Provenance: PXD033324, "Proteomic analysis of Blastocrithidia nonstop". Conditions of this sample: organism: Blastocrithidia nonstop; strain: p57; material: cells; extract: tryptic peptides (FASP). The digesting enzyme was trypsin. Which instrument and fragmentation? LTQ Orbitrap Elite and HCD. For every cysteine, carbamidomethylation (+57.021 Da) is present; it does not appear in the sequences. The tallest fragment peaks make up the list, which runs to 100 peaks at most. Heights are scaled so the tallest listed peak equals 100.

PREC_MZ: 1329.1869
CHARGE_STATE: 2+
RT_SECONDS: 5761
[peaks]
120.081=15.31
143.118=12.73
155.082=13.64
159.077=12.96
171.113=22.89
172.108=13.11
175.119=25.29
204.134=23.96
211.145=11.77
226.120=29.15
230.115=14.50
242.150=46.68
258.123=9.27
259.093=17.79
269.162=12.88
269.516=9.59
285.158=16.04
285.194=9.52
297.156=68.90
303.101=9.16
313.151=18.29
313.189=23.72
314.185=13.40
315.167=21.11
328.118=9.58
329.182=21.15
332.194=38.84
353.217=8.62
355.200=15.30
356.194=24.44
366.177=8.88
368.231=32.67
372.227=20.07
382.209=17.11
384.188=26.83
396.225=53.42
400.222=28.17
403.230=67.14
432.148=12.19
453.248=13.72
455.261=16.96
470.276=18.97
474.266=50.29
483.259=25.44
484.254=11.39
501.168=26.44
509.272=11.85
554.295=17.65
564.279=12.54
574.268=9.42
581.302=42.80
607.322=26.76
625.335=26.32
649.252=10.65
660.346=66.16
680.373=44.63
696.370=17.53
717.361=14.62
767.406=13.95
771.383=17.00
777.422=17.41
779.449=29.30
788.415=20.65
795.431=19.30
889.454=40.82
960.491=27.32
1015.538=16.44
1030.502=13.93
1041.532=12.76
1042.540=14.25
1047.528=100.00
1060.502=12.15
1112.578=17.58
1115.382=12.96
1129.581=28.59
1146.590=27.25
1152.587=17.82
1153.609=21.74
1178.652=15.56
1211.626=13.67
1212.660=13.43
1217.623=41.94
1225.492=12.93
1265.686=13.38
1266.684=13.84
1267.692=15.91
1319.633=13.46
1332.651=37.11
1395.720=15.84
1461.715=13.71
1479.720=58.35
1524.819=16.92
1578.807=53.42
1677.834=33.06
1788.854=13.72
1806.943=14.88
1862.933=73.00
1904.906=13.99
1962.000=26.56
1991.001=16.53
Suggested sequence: GLAASPGAAVGQVVFDAESAKAWAAQGK
Probability correct: 0.99
Elemental formula: C118H185N33O37
Calculated monoisotopic mass: 2656.3609 Da
Precursor mass error: -0.6 ppm
Explained intensity: 54%
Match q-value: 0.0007
Observed mass: 2656.359 Da
Order not fixed by the main ion series: G1-L2, P6-G7, G11-Q12, E18-A22, G27-K28
Fragment matches:
* 204.134 = y2
* 332.194 = y3
* 403.230 = y4
* 474.266 = y5
* 660.346 = y6
* 1146.590 = y11
* 1217.623 = y12
* 1332.651 = y13
* 1479.720 = y14
* 1578.807 = y15
* 1677.834 = y16
* 1862.933 = y18
* 1962.000 = y19
* 1129.581 = y23(2+)
* 171.113 = b2
* 242.150 = b3
* 313.189 = b4
* 400.222 = b5
* 554.295 = b7
* 625.335 = b8
* 696.370 = b9
* 795.431 = b10
* 1178.652 = b14
* 314.185 = y3-18
* 315.167 = y3-17
* 1461.715 = y14-18
* 382.209 = b5-18
* 607.322 = b8-18
* 777.422 = b10-18
* 143.118 = a2
* 285.194 = a4
* 372.227 = a5
* 155.082 = internal PG
* 159.077 = internal AS
* 226.120 = internal PGA
* 230.115 = internal AAS
* 258.123 = internal AW
* 297.156 = internal PGAA
* 313.151 = internal ASPG
* 356.194 = internal AVGQ
* 396.225 = internal PGAAV
* 453.248 = internal PGAAVG
* 120.081 = immonium F